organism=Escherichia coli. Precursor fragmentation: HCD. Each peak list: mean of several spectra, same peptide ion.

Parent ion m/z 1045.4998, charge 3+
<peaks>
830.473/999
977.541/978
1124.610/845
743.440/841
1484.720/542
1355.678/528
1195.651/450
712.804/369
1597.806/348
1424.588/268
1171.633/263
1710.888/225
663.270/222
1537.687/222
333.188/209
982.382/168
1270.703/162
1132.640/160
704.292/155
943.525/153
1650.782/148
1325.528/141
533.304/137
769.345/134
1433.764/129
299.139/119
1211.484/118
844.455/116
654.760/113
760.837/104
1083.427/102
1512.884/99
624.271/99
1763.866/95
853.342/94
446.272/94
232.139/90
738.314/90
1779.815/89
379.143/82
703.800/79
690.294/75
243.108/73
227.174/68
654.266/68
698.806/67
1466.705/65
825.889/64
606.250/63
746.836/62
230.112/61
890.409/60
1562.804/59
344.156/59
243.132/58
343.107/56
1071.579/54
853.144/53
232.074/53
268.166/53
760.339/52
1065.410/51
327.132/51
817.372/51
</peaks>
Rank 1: GGEHSGVNDETQNVLLEC[Carbamidomethyl]AFFSPLSITGR (confidence 0.99)
PTMs: carbamidomethylation on C18
Molecular formula: C134H208N38O47S
Backbone bonds with an ion: 20 of 28
Species: Escherichia coli
Peak identities: 232.139 is y2, 333.188 is y3, 446.272 is y4, 533.304 is y5, 743.440 is y7, 830.473 is y8, 977.541 is y9, 1124.610 is y10, 1195.651 is y11, 1355.678 is y12, 1484.720 is y13, 1597.806 is y14, 1710.888 is y15, 624.271 is b7, 738.314 is b8, 853.342 is b9, 982.382 is b10, 1083.427 is b11, 1211.484 is b12, 606.250 is b12^2, 1325.528 is b13, 663.270 is b13^2, 712.804 is b14^2, 1537.687 is b15, 769.345 is b15^2, 1650.782 is b16, 825.889 is b16^2, 1779.815 is b17, 890.409 is b17^2, 1466.705 is y13-H2O, 654.266 is b13-H2O^2, 654.760 is b13-NH3^2, 703.800 is b14-H2O^2, 704.292 is b14-NH3^2, 760.339 is b15-H2O^2, 760.837 is b15-NH3^2, 817.372 is b16-NH3^2, 227.174 is LL internal, 230.112 is TQ internal, 232.074 is C[Carbamidomethyl]A internal, 243.108 is QN internal, 243.132 is LE internal, 344.156 is TQN internal, 379.143 is C[Carbamidomethyl]AF internal